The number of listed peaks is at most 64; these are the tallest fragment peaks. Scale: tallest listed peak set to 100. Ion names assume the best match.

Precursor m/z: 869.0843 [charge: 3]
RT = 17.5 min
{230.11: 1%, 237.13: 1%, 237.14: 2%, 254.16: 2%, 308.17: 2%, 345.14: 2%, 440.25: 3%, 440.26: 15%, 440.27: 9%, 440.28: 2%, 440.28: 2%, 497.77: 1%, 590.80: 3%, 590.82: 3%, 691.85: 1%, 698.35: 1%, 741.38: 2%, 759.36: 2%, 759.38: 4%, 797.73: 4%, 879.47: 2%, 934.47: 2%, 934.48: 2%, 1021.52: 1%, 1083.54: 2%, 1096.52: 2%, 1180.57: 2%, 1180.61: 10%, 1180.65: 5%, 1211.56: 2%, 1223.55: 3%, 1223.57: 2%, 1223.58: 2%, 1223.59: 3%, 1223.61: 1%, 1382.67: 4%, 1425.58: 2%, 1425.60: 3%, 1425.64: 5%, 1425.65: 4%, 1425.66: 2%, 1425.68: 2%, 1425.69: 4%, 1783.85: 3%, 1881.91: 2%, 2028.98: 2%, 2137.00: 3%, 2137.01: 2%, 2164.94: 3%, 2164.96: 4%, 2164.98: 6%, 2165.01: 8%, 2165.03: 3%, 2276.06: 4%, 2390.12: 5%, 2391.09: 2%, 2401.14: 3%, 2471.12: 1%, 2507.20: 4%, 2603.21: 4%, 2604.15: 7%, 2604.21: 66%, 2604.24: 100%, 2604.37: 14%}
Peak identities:
ion	m/z
y4	440.26
y11(2+)	590.80
y13(2+)	691.85
y6	698.35
y20(3+)	759.38
y8-17	934.48
y9-17	1021.52
y11	1180.61
b10	1223.57
y13	1382.67
b12	1425.64
y16-17	1783.85
y17-18	1881.91
y18-18	2028.98
y21	2391.09
b21-18	2401.14
Possible peptides: {"VDDTQFVRFDSDAASPREEPRAP": "60%", "anything else": "40%"}
Precursor neutral mass: 2604.231 Da

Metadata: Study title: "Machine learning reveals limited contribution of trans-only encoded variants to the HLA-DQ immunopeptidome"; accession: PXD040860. Sample from Homo sapiens. Recorded for this sample: run type: fraction series; strain: IHW09023; material: HLA-homozygous B lymphoblastoid cells; medium: RPMI with 15% fetal bovine serum and sodium pyruvate; extract: HLA-DQ-bound peptides (SPVL3 antibody affinity eluate); fraction: RP-HPLC fraction 20. There was no protease digestion in this experiment. Note that the instrument was TripleTOF 5600.